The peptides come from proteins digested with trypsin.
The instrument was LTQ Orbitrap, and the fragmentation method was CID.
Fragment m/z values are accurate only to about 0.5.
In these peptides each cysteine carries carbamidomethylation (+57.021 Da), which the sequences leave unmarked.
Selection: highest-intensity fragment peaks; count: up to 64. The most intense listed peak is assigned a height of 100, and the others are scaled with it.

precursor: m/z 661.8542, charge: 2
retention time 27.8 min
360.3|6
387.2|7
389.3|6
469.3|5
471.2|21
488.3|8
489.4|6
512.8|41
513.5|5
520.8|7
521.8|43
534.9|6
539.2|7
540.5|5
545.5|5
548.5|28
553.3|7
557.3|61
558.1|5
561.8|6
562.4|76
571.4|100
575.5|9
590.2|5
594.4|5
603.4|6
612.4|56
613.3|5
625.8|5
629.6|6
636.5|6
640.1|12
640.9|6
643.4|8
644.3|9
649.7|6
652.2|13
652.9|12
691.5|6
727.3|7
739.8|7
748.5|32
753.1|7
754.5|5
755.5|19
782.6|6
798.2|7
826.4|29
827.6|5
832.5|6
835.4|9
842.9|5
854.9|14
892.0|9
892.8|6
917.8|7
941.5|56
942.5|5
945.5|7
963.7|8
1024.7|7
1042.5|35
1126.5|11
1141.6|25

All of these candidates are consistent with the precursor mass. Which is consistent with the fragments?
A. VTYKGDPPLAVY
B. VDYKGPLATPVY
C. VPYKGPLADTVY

Option: C; peptide: VPYKGPLADTVY. b and y ions with a match: 7 for A, 7 for B and 15 for C.

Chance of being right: 99%
Fragment ions: 835.4: y8 | 1126.5: y10 | 612.4: y11²⁺ | 360.3: b3 | 488.3: b4 | 755.5: b7 | 826.4: b8 | 941.5: b9 | 1042.5: b10 | 521.8: b10²⁺ | 1141.6: b11 | 571.4: b11²⁺ | 945.5: y9-H2O | 471.2: b4-NH3 | 652.9: prec-H2O²⁺ | 827.6: b8 M+1 | 942.5: b9 M+1